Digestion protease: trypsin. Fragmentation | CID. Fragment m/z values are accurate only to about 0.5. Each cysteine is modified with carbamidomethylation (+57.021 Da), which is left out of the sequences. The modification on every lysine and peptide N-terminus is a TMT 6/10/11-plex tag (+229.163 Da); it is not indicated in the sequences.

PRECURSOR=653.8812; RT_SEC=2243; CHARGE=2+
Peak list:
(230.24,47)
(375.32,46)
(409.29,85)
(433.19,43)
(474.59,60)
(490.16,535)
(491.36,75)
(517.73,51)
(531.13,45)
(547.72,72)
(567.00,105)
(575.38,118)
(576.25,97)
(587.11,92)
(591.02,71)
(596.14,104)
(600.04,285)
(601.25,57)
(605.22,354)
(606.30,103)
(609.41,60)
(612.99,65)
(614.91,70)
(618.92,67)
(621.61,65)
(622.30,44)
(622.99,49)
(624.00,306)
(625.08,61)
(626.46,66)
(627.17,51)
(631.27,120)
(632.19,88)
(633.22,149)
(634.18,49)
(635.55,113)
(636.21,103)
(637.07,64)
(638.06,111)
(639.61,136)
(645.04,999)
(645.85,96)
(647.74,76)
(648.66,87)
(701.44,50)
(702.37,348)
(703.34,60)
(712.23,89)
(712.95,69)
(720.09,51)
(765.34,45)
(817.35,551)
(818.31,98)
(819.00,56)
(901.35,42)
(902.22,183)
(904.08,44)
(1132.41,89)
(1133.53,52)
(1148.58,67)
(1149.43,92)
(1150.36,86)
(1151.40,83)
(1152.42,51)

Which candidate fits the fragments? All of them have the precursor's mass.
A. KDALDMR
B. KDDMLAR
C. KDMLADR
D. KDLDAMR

Answer: B (KDDMLAR). Counting the matched b and y ions gives 6 for A, 10 for B, 7 for C and 6 for D.

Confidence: good, 95%
Ion assignments:
y4 490.16
y4 M+1 491.36
b6²⁺ 567.00
y5 605.22
y5 M+1 606.30
p-H2O²⁺ 645.04
b2 702.37
b2 M+1 703.34
b3 817.35
b3 M+1 818.31
b6 1132.41
b6 M+1 1133.53